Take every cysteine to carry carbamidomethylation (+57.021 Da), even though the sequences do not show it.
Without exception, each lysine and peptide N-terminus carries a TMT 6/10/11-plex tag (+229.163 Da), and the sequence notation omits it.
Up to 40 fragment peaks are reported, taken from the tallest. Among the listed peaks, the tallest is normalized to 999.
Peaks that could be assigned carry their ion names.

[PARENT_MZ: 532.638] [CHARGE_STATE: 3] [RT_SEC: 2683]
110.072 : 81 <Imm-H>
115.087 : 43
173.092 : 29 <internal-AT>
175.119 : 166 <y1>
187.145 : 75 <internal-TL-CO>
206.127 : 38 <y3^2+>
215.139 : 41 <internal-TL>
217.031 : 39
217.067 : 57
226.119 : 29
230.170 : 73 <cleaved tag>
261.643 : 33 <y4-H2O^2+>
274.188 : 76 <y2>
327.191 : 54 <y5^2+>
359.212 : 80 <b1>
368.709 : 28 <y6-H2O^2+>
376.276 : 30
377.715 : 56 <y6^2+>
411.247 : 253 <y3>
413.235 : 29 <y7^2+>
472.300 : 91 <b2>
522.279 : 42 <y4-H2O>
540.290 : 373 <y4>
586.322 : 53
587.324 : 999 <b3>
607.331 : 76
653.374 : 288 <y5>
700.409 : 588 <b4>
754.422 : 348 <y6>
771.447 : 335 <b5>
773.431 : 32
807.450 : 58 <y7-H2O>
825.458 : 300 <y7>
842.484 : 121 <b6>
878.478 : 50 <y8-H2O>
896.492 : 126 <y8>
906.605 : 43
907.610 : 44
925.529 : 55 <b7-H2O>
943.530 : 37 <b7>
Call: EIDIAATLEHVR - confident
PTMs: only the fixed ones; Matched intensity: 92%; Bond coverage: 11 of 11; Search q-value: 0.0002; Protein: Receptor-type tyrosine-protein phosphatase-like N (Ptprn, Q63259); Measured neutral mass: 1594.892 Da

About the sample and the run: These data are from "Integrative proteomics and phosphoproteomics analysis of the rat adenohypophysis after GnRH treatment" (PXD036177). The sample was obtained from Rattus norvegicus. The sample: material: adenohypophysis; multiplexed conditions: negative control and GnRH (gonadorelin) treated. Proteolysis was carried out with trypsin. Mass spectrometer Q Exactive HF, fragmentation HCD.